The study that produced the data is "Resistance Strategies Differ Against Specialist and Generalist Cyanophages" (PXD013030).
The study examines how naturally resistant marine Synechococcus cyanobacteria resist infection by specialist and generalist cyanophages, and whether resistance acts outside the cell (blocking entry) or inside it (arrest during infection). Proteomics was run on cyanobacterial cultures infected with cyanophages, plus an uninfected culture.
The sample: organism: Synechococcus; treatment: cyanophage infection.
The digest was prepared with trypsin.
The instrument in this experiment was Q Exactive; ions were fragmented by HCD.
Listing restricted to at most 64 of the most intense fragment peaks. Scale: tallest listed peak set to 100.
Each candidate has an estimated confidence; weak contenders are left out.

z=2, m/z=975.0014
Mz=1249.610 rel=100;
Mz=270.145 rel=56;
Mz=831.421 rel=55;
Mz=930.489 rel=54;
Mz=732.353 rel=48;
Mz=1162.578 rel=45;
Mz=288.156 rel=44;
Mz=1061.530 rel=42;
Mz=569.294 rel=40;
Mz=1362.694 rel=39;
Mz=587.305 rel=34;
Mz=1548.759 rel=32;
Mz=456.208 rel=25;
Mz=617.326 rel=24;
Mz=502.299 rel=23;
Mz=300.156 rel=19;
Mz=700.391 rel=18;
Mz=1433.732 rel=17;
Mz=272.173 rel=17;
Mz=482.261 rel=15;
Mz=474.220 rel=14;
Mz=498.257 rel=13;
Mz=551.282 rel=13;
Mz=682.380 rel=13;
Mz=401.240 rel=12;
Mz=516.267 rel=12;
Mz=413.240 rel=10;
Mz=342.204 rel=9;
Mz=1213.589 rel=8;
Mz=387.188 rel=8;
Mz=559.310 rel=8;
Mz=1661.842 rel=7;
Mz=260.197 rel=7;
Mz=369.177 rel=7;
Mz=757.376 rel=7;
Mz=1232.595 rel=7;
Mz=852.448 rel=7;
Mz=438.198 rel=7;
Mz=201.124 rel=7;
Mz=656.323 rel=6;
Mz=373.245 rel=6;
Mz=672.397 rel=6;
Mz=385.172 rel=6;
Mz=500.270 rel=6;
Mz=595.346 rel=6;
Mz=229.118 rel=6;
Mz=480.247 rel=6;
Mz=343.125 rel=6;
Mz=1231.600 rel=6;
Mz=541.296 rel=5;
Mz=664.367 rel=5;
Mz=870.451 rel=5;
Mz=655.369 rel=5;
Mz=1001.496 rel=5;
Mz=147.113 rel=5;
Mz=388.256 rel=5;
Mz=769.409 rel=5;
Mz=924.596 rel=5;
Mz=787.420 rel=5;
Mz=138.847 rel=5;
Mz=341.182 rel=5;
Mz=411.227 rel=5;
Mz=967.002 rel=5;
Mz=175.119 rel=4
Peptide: SSIIDALSTMVVDDNQLK - 99%
PTMs: none
Theoretical neutral mass: 1947.9823 Da
Precursor error: +3.0 ppm
Share of listed intensity explained: 81%
Cleavages seen: 15 of 17
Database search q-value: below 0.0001
Residues the ladder does not order: S1-I3
Peak assignments:
Mz=1249.610 rel=100 ion=y11;
Mz=270.145 rel=56 ion=b3-H2O;
Mz=831.421 rel=55 ion=y7;
Mz=930.489 rel=54 ion=y8;
Mz=732.353 rel=48 ion=y6;
Mz=1162.578 rel=45 ion=y10;
Mz=288.156 rel=44 ion=b3;
Mz=1061.530 rel=42 ion=y9;
Mz=569.294 rel=40 ion=b6-H2O;
Mz=1362.694 rel=39 ion=y12;
Mz=587.305 rel=34 ion=b6;
Mz=1548.759 rel=32 ion=y14;
Mz=456.208 rel=25 ion=unassigned;
Mz=617.326 rel=24 ion=y5;
Mz=502.299 rel=23 ion=y4;
Mz=300.156 rel=19 ion=int IDA;
Mz=700.391 rel=18 ion=b7;
Mz=1433.732 rel=17 ion=y13;
Mz=272.173 rel=17 ion=unassigned;
Mz=482.261 rel=15 ion=unassigned;
Mz=474.220 rel=14 ion=unassigned;
Mz=498.257 rel=13 ion=b5-H2O;
Mz=551.282 rel=13 ion=unassigned;
Mz=682.380 rel=13 ion=b7-H2O;
Mz=401.240 rel=12 ion=b4;
Mz=516.267 rel=12 ion=b5;
Mz=413.240 rel=10 ion=int IIDA;
Mz=342.204 rel=9 ion=int IID;
Mz=1213.589 rel=8 ion=unassigned;
Mz=387.188 rel=8 ion=int DALS;
Mz=559.310 rel=8 ion=a6;
Mz=1661.842 rel=7 ion=y15;
Mz=260.197 rel=7 ion=y2;
Mz=369.177 rel=7 ion=unassigned;
Mz=757.376 rel=7 ion=unassigned;
Mz=1232.595 rel=7 ion=y11-H2O isotope;
Mz=852.448 rel=7 ion=unassigned;
Mz=438.198 rel=7 ion=unassigned;
Mz=201.124 rel=7 ion=int SI;
Mz=656.323 rel=6 ion=unassigned;
Mz=373.245 rel=6 ion=a4;
Mz=672.397 rel=6 ion=a7;
Mz=385.172 rel=6 ion=unassigned;
Mz=500.270 rel=6 ion=unassigned;
Mz=595.346 rel=6 ion=unassigned;
Mz=229.118 rel=6 ion=int ID;
Mz=480.247 rel=6 ion=unassigned;
Mz=343.125 rel=6 ion=unassigned;
Mz=1231.600 rel=6 ion=y11-H2O;
Mz=541.296 rel=5 ion=unassigned;
Mz=664.367 rel=5 ion=unassigned;
Mz=870.451 rel=5 ion=b9-H2O;
Mz=655.369 rel=5 ion=unassigned;
Mz=1001.496 rel=5 ion=b10-H2O;
Mz=147.113 rel=5 ion=y1;
Mz=388.256 rel=5 ion=y3;
Mz=769.409 rel=5 ion=b8-H2O;
Mz=924.596 rel=5 ion=unassigned;
Mz=787.420 rel=5 ion=b8;
Mz=138.847 rel=5 ion=unassigned;
Mz=341.182 rel=5 ion=unassigned;
Mz=411.227 rel=5 ion=unassigned;
Mz=967.002 rel=5 ion=unassigned;
Mz=175.119 rel=4 ion=unassigned